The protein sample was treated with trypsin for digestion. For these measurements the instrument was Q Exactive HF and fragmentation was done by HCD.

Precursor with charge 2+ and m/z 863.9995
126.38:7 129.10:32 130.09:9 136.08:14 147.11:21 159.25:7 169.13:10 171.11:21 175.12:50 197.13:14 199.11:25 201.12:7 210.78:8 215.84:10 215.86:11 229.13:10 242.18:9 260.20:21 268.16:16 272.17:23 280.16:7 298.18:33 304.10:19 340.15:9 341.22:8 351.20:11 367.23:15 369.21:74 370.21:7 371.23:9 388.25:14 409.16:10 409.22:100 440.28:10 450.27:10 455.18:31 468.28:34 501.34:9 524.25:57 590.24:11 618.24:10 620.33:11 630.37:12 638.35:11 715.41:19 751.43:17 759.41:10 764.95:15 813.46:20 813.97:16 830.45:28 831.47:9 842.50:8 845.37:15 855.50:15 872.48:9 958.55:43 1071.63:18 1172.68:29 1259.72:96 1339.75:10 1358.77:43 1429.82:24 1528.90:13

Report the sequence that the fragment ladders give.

Converting the precursor at m/z 863.9995 (2+) to neutral mass gives 1725.984 Da.

From the C-terminus, the y series, with water plus one proton (19.018) as its origin:
y1 147.11: +128.09 = K
y2 260.20: +113.09 = L/I
y3 388.25: +128.05 = Q
y4 501.34: +113.09 = L/I
y5 630.37: +129.03 = E
y6 759.41: +129.04 = E
y7 830.45: +71.04 = A
y8 958.55: +128.10 = K
y9 1071.63: +113.08 = L/I
y10 1172.68: +101.05 = T
y11 1259.72: +87.04 = S
y12 1358.77: +99.05 = V
y13 1429.82: +71.05 = A
y14 1528.90: +99.08 = V
Interval from the last y ion to the full peptide (MH+): 198.09 = possibly P + T (order not shown)

Reading from the N-terminal end, the b series starts at a proton (1.007):
b2 199.11: +198.10 = possibly P + T (order not shown)
b3 298.18: +99.07 = V
b4 369.21: +71.03 = A
b5 468.28: +99.07 = V
b 1339.75: +871.47 = a stretch that the mass alone does not identify
Step from the last b ion to MH+ less water: 369.23 = a stretch that the mass alone does not identify

These steps get as far as [gap 198.10]VAVSTLKAEELQLK, leaving the gaps open. L is written for L/I.

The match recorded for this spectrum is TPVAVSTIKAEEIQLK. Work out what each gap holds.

The gap of 198.10 is TP, calculated 198.100.
Peptide mass: 1725.988 Da (calculated).

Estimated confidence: firm, 99%
Fragment ions:
- y(1)-H2O, 129.10
- y(1)-NH3, 130.09
- y(1), 147.11
- internal-PV-CO, 169.13
- a(2), 171.11
- internal-PV, 197.13
- b(2), 199.11
- y(2)-H2O, 242.18
- y(2), 260.20
- internal-PVA, 268.16
- b(3)-H2O, 280.16
- b(3), 298.18
- a(4), 341.22
- b(4)-H2O, 351.20
- internal-PVAV, 367.23
- b(4), 369.21
- y(3)-NH3, 371.23
- y(3), 388.25
- a(5), 440.28
- b(5)-H2O, 450.27
- b(5), 468.28
- y(4), 501.34
- y(5), 630.37
- b(7)-H2O, 638.35
- y(13)^2+, 715.41
- b(8)-H2O, 751.43
- y(6), 759.41
- y(14)^2+, 764.95
- y(15)^2+, 813.46
- y(7), 830.45
- precursor-NH3^2+, 855.50
- y(8), 958.55
- y(9), 1071.63
- y(10), 1172.68
- y(11), 1259.72
- b(13), 1339.75
- y(12), 1358.77
- y(13), 1429.82
- y(14), 1528.90